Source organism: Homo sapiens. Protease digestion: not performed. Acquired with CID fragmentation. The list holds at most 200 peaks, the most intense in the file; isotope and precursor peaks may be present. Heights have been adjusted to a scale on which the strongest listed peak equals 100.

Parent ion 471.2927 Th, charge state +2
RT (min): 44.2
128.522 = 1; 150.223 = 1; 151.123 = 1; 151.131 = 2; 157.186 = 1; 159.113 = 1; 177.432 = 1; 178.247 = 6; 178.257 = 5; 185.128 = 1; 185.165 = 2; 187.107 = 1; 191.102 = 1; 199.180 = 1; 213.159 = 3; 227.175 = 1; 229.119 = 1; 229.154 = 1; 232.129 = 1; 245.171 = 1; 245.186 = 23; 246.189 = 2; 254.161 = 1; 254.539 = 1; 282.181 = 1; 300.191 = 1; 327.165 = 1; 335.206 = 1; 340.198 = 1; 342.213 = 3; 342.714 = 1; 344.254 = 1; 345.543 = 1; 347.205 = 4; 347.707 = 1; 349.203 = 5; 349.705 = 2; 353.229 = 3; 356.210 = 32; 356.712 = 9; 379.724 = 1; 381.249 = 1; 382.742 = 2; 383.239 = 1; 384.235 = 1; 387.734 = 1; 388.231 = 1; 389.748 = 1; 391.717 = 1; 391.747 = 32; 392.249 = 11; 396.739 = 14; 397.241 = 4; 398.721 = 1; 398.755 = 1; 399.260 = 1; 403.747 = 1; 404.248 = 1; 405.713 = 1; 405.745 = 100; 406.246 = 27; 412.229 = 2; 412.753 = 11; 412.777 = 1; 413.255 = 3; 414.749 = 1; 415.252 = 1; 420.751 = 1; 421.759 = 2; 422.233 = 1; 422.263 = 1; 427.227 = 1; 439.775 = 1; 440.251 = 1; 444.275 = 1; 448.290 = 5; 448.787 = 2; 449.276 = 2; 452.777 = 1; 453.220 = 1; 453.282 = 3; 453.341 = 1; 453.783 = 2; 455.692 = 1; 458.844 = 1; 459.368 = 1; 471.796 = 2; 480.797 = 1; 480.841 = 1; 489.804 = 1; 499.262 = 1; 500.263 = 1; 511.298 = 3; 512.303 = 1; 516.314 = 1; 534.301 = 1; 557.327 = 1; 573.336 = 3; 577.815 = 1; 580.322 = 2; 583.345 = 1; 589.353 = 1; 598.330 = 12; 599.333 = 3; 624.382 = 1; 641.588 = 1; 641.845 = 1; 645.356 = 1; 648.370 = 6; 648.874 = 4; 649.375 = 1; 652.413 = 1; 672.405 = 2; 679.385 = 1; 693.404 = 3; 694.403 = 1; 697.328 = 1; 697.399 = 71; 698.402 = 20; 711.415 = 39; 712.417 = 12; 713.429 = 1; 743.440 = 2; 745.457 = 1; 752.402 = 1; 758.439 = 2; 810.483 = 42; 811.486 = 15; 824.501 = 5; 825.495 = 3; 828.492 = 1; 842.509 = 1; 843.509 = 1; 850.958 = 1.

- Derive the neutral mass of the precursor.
  940.571 Da; that is (m/z − 1.00728) times 2.

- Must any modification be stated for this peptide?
  Nope.

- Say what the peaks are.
  y2 = 245.186; y3 = 344.254; y6 = 589.353; y7 = 745.457; y8 = 842.509; y8++ = 421.759; b3 = 353.229; b5 = 511.298; b6 = 598.330; b7 = 697.399; b7++ = 349.203; b8 = 810.483; b8++ = 405.745; y2-H2O = 227.175; y8-H2O = 824.501; y8-H2O++ = 412.753; b6-H2O = 580.322; b7-H2O = 679.385; b7-H2O++ = 340.198; b8-H2O++ = 396.739; SV-CO internal = 159.113; VL-CO internal = 185.165; SV internal = 187.107; VL internal = 213.159; PR internal = 254.161; SVL-H2O internal = 282.181; SVL internal = 300.191; PRSA internal = 412.229; PRSAS internal = 499.262; y2 isotope = 246.189; b7++ isotope = 349.705; b8-H2O++ isotope = 397.241; b8++ isotope = 406.246; y8-H2O++ isotope = 413.255; y8++ isotope = 422.263; PRSAS internal isotope = 500.263; b5 isotope = 512.303; b6 isotope = 599.333; b7 isotope = 698.402; b8 isotope = 811.486; y8 isotope = 843.509

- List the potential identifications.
  VPRSASVLL
Estimated probability: 99%
Likely interfering peptide: TPAVGRLEV [z=2] - y4 = 516.314; y5 = 573.336; y6 = 672.405; y7 = 743.440